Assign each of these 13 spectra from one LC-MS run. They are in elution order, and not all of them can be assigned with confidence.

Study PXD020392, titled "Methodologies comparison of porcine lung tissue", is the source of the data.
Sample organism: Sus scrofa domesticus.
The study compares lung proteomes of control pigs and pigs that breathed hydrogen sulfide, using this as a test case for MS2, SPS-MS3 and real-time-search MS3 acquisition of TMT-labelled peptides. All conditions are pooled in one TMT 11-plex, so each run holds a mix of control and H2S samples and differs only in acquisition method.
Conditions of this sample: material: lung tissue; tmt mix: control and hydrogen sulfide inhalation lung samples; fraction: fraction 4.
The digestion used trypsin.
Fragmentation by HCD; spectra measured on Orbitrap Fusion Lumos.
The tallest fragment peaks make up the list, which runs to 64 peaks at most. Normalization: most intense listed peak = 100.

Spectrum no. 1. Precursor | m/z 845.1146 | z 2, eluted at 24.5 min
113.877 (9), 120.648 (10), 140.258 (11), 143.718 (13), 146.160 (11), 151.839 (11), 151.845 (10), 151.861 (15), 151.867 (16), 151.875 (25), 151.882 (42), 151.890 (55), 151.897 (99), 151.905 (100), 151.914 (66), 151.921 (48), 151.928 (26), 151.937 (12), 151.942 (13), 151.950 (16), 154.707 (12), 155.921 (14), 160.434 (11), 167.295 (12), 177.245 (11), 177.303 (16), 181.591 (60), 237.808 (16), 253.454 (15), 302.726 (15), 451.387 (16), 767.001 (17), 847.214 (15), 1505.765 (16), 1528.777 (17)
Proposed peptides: no reliable match

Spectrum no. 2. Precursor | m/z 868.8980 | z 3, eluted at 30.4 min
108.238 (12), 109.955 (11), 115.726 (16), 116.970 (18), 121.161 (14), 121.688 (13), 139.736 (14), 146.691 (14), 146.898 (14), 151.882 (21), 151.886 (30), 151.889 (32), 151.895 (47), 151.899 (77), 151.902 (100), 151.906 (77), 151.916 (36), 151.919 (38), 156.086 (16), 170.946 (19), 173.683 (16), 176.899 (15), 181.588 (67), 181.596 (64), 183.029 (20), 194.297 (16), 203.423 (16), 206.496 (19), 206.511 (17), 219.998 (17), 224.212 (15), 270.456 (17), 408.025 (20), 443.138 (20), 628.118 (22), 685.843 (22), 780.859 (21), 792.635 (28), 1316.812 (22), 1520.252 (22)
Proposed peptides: none found

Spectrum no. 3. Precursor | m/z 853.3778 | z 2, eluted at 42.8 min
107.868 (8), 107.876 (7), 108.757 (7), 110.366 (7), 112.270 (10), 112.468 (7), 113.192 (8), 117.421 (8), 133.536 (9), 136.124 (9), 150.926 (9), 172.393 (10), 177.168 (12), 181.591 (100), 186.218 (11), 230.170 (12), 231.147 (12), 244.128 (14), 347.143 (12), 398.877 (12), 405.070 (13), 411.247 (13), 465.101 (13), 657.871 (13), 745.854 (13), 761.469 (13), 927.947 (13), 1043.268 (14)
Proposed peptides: no peptide assigned

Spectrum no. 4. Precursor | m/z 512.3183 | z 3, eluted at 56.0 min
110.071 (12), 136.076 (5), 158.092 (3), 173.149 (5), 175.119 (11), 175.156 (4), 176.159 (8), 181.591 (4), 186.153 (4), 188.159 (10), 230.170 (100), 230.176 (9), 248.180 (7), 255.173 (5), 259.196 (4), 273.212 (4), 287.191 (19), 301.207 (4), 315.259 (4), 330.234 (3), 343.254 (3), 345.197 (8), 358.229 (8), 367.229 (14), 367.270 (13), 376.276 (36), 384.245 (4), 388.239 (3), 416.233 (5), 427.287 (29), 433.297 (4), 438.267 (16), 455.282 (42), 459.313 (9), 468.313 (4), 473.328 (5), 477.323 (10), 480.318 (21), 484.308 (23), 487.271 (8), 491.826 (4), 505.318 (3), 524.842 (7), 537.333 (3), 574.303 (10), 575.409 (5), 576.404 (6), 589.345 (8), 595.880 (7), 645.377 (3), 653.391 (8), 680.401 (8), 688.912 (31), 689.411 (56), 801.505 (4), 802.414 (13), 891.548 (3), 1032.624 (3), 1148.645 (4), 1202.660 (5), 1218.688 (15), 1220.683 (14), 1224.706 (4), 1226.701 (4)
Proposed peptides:
- [TMT6plex]-QESIDK[TMT6plex]K[TMT6plex]	likely
Peak annotations: 230.170: cleaved tag; 376.276: y1; 802.414: b5; 367.270: y2(2+); 574.303: b3; 487.271: b2; 358.229: b1; 524.842: y5(2+); 330.234: a1

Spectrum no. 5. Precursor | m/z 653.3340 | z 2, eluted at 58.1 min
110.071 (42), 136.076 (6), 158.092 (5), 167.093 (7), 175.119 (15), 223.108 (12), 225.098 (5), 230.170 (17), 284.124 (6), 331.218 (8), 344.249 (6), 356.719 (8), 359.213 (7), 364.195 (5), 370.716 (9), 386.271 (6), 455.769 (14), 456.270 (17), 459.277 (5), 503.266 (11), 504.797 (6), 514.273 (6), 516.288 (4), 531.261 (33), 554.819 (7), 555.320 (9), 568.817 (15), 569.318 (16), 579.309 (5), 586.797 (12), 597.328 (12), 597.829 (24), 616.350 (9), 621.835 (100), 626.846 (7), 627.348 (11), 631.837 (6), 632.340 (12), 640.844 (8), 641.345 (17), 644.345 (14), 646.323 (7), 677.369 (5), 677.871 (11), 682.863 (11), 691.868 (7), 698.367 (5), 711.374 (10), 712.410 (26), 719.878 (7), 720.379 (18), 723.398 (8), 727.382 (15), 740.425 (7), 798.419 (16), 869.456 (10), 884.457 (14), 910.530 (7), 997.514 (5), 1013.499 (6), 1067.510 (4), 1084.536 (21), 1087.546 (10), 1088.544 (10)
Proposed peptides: none found

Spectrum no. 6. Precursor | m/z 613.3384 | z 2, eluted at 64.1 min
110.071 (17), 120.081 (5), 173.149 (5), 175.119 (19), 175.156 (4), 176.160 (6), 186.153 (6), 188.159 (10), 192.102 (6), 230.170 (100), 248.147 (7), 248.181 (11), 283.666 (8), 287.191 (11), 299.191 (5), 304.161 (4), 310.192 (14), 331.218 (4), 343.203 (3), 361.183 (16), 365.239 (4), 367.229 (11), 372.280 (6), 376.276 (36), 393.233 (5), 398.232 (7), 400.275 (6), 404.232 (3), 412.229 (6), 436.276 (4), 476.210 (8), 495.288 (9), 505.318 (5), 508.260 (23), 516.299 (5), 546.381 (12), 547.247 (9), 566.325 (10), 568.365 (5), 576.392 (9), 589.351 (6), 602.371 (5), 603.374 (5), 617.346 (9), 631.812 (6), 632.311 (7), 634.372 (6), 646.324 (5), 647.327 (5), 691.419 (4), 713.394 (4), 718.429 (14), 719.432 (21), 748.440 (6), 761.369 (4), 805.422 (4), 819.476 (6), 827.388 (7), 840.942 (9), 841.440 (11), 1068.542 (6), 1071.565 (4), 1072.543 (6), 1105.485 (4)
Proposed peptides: no confident match

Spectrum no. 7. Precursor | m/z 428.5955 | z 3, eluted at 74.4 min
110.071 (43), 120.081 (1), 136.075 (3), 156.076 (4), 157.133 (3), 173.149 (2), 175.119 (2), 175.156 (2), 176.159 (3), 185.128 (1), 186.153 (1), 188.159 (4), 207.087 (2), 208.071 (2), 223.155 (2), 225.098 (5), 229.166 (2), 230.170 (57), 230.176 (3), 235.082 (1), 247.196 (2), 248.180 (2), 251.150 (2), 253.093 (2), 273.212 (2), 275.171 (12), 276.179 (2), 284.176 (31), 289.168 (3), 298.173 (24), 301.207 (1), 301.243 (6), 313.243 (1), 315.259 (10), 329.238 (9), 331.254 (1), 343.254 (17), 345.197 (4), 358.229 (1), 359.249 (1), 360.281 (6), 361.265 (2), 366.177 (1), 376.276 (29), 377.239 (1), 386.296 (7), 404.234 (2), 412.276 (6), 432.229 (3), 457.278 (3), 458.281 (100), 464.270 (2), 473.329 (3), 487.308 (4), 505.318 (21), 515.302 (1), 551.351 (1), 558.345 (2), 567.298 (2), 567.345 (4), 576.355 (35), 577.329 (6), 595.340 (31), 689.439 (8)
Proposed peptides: no reliable match

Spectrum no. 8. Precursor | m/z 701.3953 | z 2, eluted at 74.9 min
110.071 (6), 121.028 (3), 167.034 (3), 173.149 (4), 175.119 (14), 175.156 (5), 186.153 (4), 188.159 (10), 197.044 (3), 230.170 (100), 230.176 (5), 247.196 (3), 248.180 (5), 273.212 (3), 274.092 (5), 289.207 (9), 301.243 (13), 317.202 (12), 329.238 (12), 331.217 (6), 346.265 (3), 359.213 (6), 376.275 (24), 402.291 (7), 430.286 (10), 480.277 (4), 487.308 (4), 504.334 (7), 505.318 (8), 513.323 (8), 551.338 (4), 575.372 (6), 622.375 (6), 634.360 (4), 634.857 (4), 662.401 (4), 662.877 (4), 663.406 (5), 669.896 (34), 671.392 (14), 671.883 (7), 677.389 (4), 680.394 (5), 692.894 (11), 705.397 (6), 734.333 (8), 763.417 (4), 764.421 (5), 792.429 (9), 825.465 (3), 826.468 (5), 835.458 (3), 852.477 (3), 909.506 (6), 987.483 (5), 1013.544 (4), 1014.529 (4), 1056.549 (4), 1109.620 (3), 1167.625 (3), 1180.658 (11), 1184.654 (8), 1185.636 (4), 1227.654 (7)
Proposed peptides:
- [TMT6plex]-SLM[Oxidation]YSAQK[TMT6plex]	very likely
Molecular formula: C56[13C]8H106N12[15N]2O18S; Cleavages seen: 7 of 7
Peak annotations: 230.170: cleaved tag; 376.275: y1; 317.202: b1; 430.286: b2; 289.207: a1; 513.323: b3-CH4SO; 504.334: y2; 402.291: a2; 575.372: y3; 662.401: y4; 487.308: y2-NH3; 763.417: b5-CH4SO; 825.465: y5

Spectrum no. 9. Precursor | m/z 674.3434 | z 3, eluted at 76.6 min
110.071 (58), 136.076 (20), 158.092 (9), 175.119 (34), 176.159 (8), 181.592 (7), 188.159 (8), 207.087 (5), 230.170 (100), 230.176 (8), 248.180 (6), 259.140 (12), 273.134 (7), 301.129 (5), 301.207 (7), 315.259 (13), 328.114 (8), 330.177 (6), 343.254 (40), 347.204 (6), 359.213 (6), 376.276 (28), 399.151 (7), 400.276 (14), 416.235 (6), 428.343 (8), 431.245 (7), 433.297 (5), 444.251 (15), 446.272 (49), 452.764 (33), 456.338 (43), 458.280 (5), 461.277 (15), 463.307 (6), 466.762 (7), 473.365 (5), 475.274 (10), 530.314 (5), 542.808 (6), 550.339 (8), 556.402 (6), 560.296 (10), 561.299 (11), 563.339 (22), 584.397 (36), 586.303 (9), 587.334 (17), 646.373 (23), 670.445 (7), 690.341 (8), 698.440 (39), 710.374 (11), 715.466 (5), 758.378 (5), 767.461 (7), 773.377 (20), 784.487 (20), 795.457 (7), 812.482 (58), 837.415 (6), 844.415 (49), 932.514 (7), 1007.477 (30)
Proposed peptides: unidentified

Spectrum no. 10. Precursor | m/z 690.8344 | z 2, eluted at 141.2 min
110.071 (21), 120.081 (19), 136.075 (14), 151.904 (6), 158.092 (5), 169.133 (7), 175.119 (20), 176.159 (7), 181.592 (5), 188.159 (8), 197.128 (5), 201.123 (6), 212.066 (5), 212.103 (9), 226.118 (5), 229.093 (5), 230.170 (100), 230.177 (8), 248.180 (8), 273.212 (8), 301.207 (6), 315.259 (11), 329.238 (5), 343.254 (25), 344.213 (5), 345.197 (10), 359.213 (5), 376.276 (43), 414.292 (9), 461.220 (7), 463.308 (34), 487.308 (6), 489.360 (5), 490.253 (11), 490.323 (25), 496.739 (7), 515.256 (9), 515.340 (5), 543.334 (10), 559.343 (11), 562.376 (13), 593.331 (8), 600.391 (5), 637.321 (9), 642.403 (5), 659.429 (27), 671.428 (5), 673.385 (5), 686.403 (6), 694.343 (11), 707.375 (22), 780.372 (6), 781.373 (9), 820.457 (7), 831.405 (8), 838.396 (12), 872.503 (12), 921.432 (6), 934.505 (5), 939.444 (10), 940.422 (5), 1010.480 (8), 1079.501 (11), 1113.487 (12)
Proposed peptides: no reliable match

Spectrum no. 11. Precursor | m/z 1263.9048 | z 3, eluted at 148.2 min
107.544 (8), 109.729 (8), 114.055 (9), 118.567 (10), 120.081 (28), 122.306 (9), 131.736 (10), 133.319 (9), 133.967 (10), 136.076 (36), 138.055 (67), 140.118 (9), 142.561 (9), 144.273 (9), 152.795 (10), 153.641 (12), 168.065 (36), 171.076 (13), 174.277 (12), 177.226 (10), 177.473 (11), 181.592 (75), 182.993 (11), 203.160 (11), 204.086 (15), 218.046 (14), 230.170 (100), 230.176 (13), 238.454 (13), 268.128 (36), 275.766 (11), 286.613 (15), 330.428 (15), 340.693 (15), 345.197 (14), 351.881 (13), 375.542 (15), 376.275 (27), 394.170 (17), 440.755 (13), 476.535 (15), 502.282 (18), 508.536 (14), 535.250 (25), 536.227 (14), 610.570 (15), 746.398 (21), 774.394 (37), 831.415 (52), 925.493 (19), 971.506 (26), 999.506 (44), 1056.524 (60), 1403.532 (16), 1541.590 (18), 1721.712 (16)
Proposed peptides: none found

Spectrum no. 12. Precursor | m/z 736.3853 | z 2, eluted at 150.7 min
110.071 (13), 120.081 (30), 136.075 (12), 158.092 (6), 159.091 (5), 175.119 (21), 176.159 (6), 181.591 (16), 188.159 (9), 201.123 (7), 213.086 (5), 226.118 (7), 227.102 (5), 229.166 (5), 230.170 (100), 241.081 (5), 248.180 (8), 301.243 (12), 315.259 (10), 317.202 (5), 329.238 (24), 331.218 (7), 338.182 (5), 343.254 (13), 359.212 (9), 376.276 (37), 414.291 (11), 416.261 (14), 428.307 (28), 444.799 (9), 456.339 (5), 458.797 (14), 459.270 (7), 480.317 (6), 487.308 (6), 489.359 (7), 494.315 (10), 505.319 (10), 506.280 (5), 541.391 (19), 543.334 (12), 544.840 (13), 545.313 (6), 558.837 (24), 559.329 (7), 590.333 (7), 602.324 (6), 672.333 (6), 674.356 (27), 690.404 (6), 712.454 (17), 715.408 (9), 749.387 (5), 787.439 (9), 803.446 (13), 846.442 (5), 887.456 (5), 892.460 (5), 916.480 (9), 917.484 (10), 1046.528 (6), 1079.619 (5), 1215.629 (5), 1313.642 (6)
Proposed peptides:
- [TMT6plex]-ASC[Carbamidomethyl]HLDDLRR	likely
Peak annotations: 230.170: cleaved tag; 674.356: y5; 175.119: y1; 110.071: H immonium; 787.439: y6; 559.329: y4; 331.218: y2; 158.092: y1-NH3

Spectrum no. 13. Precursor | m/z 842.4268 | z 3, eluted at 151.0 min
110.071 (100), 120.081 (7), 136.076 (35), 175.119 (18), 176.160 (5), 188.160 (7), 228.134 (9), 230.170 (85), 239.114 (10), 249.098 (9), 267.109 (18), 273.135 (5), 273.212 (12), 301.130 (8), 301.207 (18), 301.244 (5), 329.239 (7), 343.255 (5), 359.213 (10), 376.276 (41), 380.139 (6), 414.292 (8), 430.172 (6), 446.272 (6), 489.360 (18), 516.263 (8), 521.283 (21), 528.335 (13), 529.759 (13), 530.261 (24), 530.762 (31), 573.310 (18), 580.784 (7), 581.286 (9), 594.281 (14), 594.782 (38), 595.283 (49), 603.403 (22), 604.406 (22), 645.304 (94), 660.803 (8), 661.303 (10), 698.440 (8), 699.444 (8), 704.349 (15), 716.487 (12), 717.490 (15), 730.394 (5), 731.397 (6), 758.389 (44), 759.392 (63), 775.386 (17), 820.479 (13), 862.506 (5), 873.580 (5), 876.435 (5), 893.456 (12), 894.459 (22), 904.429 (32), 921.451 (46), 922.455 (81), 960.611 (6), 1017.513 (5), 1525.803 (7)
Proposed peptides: none found